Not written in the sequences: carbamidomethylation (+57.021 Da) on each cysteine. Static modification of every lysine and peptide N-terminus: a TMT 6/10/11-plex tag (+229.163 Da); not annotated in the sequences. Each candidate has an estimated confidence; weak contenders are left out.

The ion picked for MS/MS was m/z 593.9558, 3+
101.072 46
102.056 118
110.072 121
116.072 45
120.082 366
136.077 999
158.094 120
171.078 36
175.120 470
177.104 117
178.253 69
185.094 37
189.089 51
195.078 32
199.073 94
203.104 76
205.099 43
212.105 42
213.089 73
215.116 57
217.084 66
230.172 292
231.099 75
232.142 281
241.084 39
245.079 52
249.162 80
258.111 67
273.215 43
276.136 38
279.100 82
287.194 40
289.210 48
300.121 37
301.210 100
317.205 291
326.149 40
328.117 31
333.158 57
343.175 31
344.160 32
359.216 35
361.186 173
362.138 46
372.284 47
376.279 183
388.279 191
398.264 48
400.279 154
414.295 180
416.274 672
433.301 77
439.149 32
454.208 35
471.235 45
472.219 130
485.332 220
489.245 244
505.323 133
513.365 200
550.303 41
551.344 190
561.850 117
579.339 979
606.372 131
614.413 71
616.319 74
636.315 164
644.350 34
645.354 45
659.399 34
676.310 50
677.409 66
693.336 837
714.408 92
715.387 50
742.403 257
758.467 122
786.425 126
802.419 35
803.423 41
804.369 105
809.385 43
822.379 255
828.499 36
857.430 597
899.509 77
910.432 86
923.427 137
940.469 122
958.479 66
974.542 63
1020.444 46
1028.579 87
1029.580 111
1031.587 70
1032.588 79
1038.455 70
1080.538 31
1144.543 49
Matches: {"SVYYDTEGFQEGR": 0.99}
Monoisotopic mass: 1778.8314 Da; Precursor error: +7.9 ppm; Protein: Histone deacetylase superfamily (Dhaf_2733, B8FWE7); Location: 349-361; Species: Desulfitobacterium hafniense; Precursor neutral mass: 1778.846 Da; Peptide ends: one end was not made by the enzyme
Fragment matches:
- immonium Q, 101.072
- immonium E, 102.056
- immonium F, 120.082
- immonium Y, 136.077
- y1-NH3, 158.094
- y1, 175.120
- internal-GF-CO, 177.104
- internal-DT-CO, 189.089
- internal-DT-H2O, 199.073
- internal-TE-CO, 203.104
- internal-GF, 205.099
- internal-TE-H2O, 213.089
- y2-NH3, 215.116
- internal-DT, 217.084
- tag ion, 230.172
- internal-TE, 231.099
- y2, 232.142
- internal-QE, 258.111
- internal-FQ, 276.136
- internal-YD, 279.100
- a1, 289.210
- b1, 317.205
- internal-GFQ, 333.158
- y3-H2O, 343.175
- y3-NH3, 344.160
- y3, 361.186
- a2, 388.279
- b2-H2O, 398.264
- b2, 416.274
- y4-H2O, 471.235
- y4-NH3, 472.219
- y4, 489.245
- a3, 551.344
- b3, 579.339
- y5, 636.315
- y6-NH3, 676.310
- y6, 693.336
- a4, 714.408
- b4, 742.403
- y7-H2O, 804.369
- y7, 822.379
- b5, 857.430
- y8, 923.427
- b6-H2O, 940.469
- b6, 958.479
- y9-H2O, 1020.444
- y9, 1038.455
- b8, 1144.543

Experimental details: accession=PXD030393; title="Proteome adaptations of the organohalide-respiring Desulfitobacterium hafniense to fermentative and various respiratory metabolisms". The sample originates from Desulfitobacterium hafniense DCB-2. The peptides result from digestion with trypsin. MS2 spectra: HCD, acquired on Orbitrap Fusion Lumos.